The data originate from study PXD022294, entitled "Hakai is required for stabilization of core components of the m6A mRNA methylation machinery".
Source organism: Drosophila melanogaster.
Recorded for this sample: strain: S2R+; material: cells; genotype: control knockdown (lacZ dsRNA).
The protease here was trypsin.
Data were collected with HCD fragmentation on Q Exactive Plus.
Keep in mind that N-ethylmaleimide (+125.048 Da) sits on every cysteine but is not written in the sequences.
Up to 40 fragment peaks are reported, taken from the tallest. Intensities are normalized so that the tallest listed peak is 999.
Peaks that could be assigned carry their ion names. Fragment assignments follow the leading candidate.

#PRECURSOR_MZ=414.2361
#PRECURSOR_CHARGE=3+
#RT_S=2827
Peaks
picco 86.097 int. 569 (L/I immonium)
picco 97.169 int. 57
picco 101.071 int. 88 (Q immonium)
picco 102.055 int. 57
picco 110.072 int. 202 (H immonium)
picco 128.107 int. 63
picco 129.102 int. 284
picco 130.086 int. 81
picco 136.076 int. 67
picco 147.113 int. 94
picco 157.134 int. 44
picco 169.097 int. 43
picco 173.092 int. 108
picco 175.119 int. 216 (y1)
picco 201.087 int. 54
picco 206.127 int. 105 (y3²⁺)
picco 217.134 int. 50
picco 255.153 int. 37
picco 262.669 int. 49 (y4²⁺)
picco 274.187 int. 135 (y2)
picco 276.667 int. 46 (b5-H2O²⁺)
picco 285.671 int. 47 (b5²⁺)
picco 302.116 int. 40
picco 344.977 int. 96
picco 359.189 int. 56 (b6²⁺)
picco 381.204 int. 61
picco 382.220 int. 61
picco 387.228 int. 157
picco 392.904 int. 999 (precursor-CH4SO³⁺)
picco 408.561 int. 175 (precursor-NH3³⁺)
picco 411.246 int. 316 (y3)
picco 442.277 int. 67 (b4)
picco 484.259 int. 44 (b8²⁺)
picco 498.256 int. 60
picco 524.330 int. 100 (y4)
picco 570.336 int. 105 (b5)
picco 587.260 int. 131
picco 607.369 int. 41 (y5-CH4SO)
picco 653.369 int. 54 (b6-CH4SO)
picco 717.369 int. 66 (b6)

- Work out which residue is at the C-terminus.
  Arginine (R)

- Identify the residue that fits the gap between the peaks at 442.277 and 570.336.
  Delta = 128.059; match: glutamine (Q) (residue mass 128.059).

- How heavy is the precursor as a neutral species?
  Result 1239.686 Da; calc: (m/z − 1.00728) × 3.

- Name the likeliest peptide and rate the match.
  VRVSQM(ox)IHVR
ID confidence: firm

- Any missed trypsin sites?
  Missed cleavage count: 1; located after R2.

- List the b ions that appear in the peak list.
  b4, b5, b6 and b8.